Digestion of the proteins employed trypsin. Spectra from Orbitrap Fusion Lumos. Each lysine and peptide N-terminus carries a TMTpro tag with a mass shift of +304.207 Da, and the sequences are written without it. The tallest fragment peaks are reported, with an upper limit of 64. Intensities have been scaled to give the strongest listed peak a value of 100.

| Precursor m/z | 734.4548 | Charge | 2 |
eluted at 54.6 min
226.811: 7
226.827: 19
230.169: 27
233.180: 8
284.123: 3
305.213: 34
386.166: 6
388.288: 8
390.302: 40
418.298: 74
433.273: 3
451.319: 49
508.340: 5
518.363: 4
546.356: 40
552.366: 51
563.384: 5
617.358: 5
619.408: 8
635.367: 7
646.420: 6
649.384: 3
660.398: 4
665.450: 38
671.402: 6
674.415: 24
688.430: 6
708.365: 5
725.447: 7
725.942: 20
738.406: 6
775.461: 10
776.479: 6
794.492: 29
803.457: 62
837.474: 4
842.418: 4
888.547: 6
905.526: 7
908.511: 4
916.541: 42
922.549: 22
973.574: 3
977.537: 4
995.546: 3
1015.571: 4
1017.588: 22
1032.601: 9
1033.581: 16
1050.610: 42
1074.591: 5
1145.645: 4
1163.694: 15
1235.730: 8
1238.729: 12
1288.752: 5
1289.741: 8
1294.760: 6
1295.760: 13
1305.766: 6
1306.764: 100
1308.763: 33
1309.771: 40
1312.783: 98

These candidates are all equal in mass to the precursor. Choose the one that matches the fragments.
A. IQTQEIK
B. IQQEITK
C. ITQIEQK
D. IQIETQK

Final answer: B, IQQEITK. Ion matches (b and y): 7 for A, 12 for B, 4 for C and 6 for D.

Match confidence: 99%
Fragment matches: 305.213 = intact tag, 386.166 = internal QQE, 390.302 = a1, 418.298 = b1, 451.319 = y1, 518.363 = a2, 546.356 = b2, 552.366 = y2, 646.420 = a3, 665.450 = y3, 674.415 = b3, 725.447 = p-18^2, 725.942 = p-17^2, 775.461 = a4, 776.479 = y4-18, 794.492 = y4, 803.457 = b4, 888.547 = a5, 905.526 = y5-17, 916.541 = b5, 922.549 = y5, 1017.588 = b6, 1032.601 = y6-18, 1033.581 = y6-17, 1050.610 = y6